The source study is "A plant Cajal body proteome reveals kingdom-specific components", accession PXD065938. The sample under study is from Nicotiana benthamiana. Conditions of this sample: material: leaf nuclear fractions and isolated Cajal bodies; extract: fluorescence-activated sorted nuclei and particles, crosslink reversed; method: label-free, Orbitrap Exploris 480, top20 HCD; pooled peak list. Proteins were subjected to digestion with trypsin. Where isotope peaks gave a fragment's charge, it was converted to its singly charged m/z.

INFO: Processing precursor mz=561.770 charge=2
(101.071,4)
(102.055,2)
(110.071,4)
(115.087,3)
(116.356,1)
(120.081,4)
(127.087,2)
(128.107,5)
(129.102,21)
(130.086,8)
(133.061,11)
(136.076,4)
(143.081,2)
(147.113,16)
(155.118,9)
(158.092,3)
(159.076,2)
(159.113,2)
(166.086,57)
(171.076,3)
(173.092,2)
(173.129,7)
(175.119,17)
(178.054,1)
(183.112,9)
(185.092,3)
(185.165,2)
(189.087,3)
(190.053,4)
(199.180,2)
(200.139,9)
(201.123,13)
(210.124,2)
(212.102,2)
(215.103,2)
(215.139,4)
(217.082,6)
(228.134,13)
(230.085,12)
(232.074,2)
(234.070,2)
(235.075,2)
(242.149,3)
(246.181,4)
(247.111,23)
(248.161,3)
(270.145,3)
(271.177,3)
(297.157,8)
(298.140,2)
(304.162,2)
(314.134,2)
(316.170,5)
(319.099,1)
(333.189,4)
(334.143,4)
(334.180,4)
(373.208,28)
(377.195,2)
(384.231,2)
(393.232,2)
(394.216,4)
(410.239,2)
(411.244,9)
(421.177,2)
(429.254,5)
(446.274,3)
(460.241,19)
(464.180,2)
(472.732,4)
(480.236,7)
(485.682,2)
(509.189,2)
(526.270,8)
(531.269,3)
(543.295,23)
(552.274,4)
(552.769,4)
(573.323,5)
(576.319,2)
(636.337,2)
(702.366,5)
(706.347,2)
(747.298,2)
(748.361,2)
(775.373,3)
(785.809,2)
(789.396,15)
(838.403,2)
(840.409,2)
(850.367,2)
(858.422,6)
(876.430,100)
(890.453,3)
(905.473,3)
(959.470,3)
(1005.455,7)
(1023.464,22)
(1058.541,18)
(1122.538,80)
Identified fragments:
ion	m/z
y8	876.430
precursor	1122.538
y3	373.208
b2	247.111
y9	1023.464
y1-18	129.102
y4	460.241
y1	147.113
y7	789.396
b2-64	183.112
y1-17	130.086
y9-18	1005.455
y8-18	858.422
y5	573.323
y6	702.366
precursor-18^2+	552.769
b3	334.143
b3-64	270.145
y9-64	959.470
imm(E)	102.055
b4	421.177
int SPE	314.134
Ranked matches:
- VM[Oxidation]SSEISPEK | near certain, 99%
PTMs: oxidation on M2; Elemental formula: C46H79N11O19S; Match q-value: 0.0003; Observed mass: 1121.525 Da; Order not fixed by the main ion series: P8-E9